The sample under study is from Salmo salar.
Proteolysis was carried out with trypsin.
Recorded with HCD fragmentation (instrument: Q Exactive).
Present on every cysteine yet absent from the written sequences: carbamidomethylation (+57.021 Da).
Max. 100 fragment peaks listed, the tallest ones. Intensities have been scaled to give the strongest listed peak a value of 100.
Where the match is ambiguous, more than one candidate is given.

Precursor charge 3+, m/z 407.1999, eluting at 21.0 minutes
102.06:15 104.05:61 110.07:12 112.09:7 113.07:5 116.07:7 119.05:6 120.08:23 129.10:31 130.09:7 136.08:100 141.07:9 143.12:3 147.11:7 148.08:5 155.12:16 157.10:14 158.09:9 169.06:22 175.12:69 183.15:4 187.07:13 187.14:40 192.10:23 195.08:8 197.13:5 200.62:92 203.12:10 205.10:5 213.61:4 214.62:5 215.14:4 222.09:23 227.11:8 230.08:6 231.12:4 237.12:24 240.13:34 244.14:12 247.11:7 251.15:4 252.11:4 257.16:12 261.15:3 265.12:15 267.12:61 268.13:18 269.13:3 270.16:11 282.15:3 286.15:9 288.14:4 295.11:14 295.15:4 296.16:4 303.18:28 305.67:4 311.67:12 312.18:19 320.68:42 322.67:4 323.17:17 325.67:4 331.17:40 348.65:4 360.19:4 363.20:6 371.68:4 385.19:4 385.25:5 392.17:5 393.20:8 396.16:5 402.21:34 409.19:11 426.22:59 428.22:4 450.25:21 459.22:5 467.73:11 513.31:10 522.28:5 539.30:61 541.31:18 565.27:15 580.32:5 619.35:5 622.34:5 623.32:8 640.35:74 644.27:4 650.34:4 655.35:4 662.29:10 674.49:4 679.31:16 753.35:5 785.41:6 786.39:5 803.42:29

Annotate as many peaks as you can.
175.12: y1
312.18: y2
426.22: y3
213.61: y3++
539.30: y4
270.16: y4++
640.35: y5
320.68: y5++
803.42: y6
402.21: y6++
467.73: y7++
187.07: b2
158.09: y1-NH3
409.19: y3-NH3
205.10: y3-NH3++
522.28: y4-NH3
622.34: y5-H2O
623.32: y5-NH3
311.67: y5-H2O++
785.41: y6-H2O
786.39: y6-NH3
393.20: y6-H2O++
459.22: y7-NH3++
169.06: b2-H2O
268.13: b3-H2O
102.06: a1
129.10: internal GV-CO
157.10: internal GV
187.14: internal TI-CO
197.13: internal TI-H2O
203.12: internal VM-CO
215.14: internal TI
231.12: internal VM
237.12: internal YT-CO
247.11: internal YT-H2O
252.11: internal NH
265.12: internal YT
267.12: internal MY-CO
288.14: internal GVM
295.11: internal MY
396.16: internal MYT
104.05: imm M
110.07: imm H
112.09: imm R-NH3
136.08: imm Y

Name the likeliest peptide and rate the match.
{"EGVMYTINHR": "near certain, 99%"}